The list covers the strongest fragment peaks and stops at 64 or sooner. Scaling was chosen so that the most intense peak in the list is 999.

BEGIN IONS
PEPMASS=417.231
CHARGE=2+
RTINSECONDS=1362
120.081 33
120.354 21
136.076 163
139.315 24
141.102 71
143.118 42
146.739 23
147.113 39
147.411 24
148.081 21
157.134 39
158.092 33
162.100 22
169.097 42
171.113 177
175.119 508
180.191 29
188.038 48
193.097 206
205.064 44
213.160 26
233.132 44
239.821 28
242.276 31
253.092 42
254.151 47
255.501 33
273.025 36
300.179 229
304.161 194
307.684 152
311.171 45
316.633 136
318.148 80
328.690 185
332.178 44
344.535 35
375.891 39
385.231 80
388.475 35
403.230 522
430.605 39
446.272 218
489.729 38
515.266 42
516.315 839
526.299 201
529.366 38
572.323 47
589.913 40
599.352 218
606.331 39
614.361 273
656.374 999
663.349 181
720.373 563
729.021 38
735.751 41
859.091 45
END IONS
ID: LGM(ox)IVER (0.99)
Modified residues: oxidation on M3; Formula: C35H64N10O11S; Monoisotopic mass: 832.4477 Da; Cleavages seen: 6 of 6; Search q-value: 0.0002; Neutral mass: 832.447 Da
Annotation: y1 (175.12); y2 (304.16); y3 (403.23); y4 (516.32); y5 (663.35); y5^2 (332.18); y6 (720.37); b2 (171.11); b3 (318.15); y1-17 (158.09); y5-64 (599.35); y5-64^2 (300.18); y6-64 (656.37); b3-64 (254.15); a2 (143.12); p-64^2 (385.23); internal GM(ox) (205.06); internal IV (213.16)

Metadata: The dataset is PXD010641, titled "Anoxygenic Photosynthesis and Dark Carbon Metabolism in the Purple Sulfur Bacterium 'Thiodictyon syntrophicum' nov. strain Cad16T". Species of origin: Candidatus Thiodictyon syntrophicum str. Cad16. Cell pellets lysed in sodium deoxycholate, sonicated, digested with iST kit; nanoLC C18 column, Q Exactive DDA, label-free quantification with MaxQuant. Recorded for this sample: strain: Cad16T; genome: GCA_002813775.1; material: cells from in situ dialysis bag culture; medium: autotrophic Pfennig's medium II; setting: Lake Cadagno chemocline, in situ. enzyme=trypsin. The measurements used Q Exactive as the mass spectrometer and HCD for fragmentation.